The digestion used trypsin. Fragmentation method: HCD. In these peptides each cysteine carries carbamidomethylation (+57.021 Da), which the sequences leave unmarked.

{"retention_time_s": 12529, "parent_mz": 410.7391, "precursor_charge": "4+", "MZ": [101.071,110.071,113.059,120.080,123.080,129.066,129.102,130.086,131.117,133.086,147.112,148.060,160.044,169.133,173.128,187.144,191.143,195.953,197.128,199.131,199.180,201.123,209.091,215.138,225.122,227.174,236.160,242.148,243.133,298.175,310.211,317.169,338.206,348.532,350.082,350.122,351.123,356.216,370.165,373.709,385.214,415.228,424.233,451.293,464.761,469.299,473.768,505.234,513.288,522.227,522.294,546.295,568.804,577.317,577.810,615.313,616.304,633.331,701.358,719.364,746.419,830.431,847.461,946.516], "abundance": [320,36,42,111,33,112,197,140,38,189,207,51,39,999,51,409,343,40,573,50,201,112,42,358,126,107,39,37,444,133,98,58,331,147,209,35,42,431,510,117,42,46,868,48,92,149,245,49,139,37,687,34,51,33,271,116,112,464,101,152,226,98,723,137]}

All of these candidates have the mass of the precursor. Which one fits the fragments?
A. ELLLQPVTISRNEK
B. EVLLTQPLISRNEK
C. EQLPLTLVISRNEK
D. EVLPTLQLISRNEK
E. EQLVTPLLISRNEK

A fits best. b and y ions matched: 14 for A, 6 for B, 6 for C, 6 for D and 6 for E.

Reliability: firm, 99%
Ion assignments: 147.112: y1; 546.295: y4; 633.331: y5; 317.169: y5^2; 746.419: y6; 373.709: y6^2; 847.461: y7; 424.233: y7^2; 473.768: y8^2; 522.294: y9^2; 348.532: y9^3; 243.133: b2; 356.216: b3; 469.299: b4; 129.102: y1-18; 130.086: y1-17; 615.313: y5-18; 616.304: y5-17; 830.431: y7-17; 415.228: y7-18^2; 464.761: y8-18^2; 513.288: y9-18^2; 577.317: y10-18^2; 577.810: y10-17^2; 225.122: b2-18; 338.206: b3-18; 451.293: b4-18; 215.138: a2; 169.133: int(PV-28); 173.128: int(VT-28); 197.128: int(PV); 199.180: int(LL-28); 201.123: int(VT); 227.174: int(LL); 242.148: int(LQ); 298.175: int(PVT); 101.071: imm. Q